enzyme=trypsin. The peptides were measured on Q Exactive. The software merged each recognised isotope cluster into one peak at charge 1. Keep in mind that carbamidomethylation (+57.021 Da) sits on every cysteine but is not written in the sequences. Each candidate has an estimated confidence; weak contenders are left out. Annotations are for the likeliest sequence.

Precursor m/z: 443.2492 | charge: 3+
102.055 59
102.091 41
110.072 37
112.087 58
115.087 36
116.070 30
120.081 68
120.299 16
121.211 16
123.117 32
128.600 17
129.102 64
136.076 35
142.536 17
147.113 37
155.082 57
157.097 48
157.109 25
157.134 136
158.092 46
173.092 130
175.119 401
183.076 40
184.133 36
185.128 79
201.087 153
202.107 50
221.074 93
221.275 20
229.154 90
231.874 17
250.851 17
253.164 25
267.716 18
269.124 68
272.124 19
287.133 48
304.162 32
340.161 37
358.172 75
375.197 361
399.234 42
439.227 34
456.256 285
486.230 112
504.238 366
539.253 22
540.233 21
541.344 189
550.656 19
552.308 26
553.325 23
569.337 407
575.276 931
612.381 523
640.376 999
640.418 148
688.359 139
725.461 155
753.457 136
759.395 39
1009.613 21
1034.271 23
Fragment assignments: [(175.119, "y1"), (304.162, "y2"), (375.197, "y3"), (504.238, "y4"), (575.276, "y5"), (688.359, "y6"), (759.395, "y7"), (399.234, "b3"), (456.256, "b4"), (569.337, "b5"), (640.376, "b6"), (753.457, "b7"), (157.109, "y1-H2O"), (158.092, "y1-NH3"), (287.133, "y2-NH3"), (358.172, "y3-NH3"), (486.230, "y4-H2O"), (253.164, "b2-NH3"), (439.227, "b4-NH3"), (552.308, "b5-NH3"), (541.344, "a5"), (612.381, "a6"), (725.461, "a7"), (157.134, "int. LA-CO"), (173.092, "int. AE-CO"), (183.076, "int. AE-H2O"), (185.128, "int. LA"), (201.087, "int. AE"), (272.124, "int. AEA"), (102.055, "Imm-E"), (112.087, "Imm-R-NH3")]
Possible peptides:
#1 RLEGLAIAEAER, very high, 99%
Modified residues: none
Chemical formula: C56H98N18O19
Calculated mass: 1326.7256 Da
Explained intensity: 83%
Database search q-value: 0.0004